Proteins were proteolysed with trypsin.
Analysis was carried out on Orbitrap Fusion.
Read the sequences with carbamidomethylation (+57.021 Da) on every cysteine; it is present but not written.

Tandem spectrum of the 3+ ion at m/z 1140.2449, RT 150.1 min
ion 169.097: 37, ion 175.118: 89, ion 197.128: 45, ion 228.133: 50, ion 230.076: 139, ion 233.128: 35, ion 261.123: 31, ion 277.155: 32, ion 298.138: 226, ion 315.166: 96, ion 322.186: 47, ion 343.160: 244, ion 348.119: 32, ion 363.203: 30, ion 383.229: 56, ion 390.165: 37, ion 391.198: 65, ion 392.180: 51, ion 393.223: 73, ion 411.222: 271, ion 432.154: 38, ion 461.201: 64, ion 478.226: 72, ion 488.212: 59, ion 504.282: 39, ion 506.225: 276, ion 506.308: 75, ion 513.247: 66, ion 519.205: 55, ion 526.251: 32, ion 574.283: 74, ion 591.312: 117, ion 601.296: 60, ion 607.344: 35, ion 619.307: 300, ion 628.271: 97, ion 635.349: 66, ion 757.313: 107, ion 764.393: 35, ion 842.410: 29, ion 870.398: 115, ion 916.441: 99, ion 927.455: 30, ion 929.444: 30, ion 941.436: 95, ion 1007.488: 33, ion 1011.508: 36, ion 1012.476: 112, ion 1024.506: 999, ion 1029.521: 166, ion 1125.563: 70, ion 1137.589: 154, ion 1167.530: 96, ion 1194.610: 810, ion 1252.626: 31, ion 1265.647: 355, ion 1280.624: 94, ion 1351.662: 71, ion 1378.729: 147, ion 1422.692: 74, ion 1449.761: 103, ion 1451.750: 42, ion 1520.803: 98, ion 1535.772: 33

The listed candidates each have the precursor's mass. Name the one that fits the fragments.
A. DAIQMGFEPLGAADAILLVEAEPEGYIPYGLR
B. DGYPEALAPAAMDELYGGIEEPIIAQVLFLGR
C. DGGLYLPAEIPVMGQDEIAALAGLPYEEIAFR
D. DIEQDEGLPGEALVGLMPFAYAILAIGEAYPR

(C)
Count of matched b and y ions: 1 for A, 1 for B, 20 for C and 1 for D.

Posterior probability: 99%
Fragment ions: 169.097 (int. PA); 175.118 (y1); 197.128 (int. PV); 228.133 (int. GGL); 230.076 (b3); 233.128 (int. PY-CO); 261.123 (int. PY); 277.155 (int. LY); 298.138 (int. PAE); 315.166 (a4); 322.186 (y2); 343.160 (b4); 390.165 (int. PYE); 391.198 (int. GGLY); 393.223 (y3); 411.222 (int. LPAE); 432.154 (int. MGQD); 478.226 (a5); 488.212 (b5-H2O); 506.225 (b5); 506.308 (y4); 513.247 (int. PVMGQ); 519.205 (int. PYEE); 591.312 (a6); 601.296 (b6-H2O); 607.344 (int. PAEIPV); 619.307 (b6); 628.271 (int. PVMGQD); 635.349 (y5); 764.393 (y6); 916.441 (b9); 927.455 (y7); 1007.488 (y8-NH3); 1011.508 (b10-H2O); 1024.506 (y8); 1029.521 (b10); 1137.589 (y9); 1194.610 (y10); 1265.647 (y11); 1378.729 (y12); 1449.761 (y13); 1520.803 (y14)